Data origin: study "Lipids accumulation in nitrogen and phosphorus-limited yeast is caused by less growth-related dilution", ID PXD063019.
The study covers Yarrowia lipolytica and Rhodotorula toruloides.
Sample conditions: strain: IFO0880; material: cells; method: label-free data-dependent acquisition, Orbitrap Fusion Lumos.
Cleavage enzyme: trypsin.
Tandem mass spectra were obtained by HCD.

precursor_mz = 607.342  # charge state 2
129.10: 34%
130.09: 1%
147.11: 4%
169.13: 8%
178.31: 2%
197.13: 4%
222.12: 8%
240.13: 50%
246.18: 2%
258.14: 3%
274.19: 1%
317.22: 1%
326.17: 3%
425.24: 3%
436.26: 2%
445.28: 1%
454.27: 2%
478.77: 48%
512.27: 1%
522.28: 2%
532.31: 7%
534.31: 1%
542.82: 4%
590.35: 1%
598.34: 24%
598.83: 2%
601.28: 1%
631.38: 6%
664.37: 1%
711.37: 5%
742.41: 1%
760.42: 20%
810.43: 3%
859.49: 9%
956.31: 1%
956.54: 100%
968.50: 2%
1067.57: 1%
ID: EKPVEVSQAVK
Est. probability: 0.99
Also possible: none close
PTMs: none
Protein's organism: Rhodotorula toruloides
Precursor neutral mass: 1212.669 Da
Residues whose order the peaks leave open: none
Identified fragments:
- y1-H2O, 129.10
- y1-NH3, 130.09
- y1, 147.11
- PV-CO internal, 169.13
- PV internal, 197.13
- b2-H2O, 240.13
- y2, 246.18
- b2, 258.14
- y3, 317.22
- PVE internal, 326.17
- PVEV internal, 425.24
- b4-H2O, 436.26
- y4, 445.28
- b4, 454.27
- y9++, 478.77
- PVEVS internal, 512.27
- y5, 532.31
- y10-NH3++, 534.31
- y10++, 542.82
- precursor-H2O++, 598.34
- precursor-NH3++, 598.83
- y6, 631.38
- b6-H2O, 664.37
- y7-H2O, 742.41
- y7, 760.42
- y8, 859.49
- y9, 956.54
- b9, 968.50
- b10, 1067.57